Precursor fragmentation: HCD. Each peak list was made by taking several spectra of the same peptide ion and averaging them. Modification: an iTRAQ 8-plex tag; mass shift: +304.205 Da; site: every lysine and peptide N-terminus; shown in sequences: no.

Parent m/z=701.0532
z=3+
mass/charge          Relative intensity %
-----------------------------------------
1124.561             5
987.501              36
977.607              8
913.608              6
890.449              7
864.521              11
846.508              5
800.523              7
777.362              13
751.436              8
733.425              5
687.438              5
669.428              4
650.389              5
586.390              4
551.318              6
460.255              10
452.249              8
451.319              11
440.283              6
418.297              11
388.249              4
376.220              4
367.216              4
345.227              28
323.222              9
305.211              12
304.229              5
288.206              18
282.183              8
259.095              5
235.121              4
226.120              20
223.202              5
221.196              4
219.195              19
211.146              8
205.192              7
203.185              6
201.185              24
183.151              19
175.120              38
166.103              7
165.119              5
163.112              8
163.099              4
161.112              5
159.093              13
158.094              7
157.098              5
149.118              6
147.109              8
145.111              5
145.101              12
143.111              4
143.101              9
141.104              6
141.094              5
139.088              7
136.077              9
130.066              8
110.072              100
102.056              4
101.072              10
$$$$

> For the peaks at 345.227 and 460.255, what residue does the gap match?
The spacing comes out at 115.028. That corresponds to aspartate (D), residue mass 115.027.

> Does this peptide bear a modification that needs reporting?
Yes. Modification(s): oxidation on M1.

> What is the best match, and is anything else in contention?
M(+15.99)VVTLIHPIAMDDGLR
Conf.: 99%

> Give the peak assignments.
110.072 = Imm-H; 175.120 = y1; 987.501 = y9; 345.227 = y3; 183.151 = internal-PI-CO; 288.206 = y2; 777.362 = y7; 305.211 = whole tag; 864.521 = b5; 460.255 = y4; 211.146 = internal-PI; 751.436 = b4; 452.249 = b1; 282.183 = internal-PIA; 977.607 = b6; 158.094 = y1-NH3; 800.523 = b5-CH4SO; 890.449 = y8; 551.318 = b2; 913.608 = b6-CH4SO; 733.425 = b4-H2O; 687.438 = b4-CH4SO; 650.389 = b3; 1124.561 = y10; 846.508 = b5-H2O; 235.121 = internal-HP; 586.390 = b3-CH4SO

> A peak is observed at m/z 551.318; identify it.
m/z 551.318 is labelled b2, which refers to the first 2 residues (MV), charge 1+.

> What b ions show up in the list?
b1, b2, b3, b4, b5 and b6.

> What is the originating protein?
Elongation factor Tu 2 (tufB, P0CE48), residues 359 to 374; it is shared, with other genes numbering 1.